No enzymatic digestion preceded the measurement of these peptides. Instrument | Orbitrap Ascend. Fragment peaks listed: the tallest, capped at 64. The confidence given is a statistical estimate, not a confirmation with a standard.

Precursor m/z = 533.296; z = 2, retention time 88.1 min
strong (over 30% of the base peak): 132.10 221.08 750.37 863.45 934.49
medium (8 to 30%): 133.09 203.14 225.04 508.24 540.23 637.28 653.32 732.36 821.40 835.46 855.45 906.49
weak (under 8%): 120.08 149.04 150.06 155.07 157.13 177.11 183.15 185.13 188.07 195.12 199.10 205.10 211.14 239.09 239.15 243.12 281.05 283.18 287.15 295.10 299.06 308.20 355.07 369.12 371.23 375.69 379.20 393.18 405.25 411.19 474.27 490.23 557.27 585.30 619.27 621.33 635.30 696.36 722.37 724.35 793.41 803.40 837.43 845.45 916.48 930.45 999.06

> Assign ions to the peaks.
132.10 is y(1), 183.15 is a(2), 185.13 is y(2)-H2O, 203.14 is y(2), 211.14 is b(2), 308.20 is b(3), 379.20 is internal PPPS, 405.25 is b(4), 411.19 is internal PPSE, 474.27 is b(5)-H2O, 508.24 is internal PPPSE, 540.23 is internal PPSEE, 621.33 is b(6), 637.28 is internal PPPSEE, 653.32 is internal PPSEEL, 722.37 is a(7), 732.36 is b(7)-H2O, 750.37 is b(7), 835.46 is a(8), 837.43 is y(8)-H2O, 845.45 is b(8)-H2O, 855.45 is y(8), 863.45 is b(8), 906.49 is a(9), 916.48 is b(9)-H2O, 934.49 is b(9)

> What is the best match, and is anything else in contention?
1) LPPPSEELAL | 0.98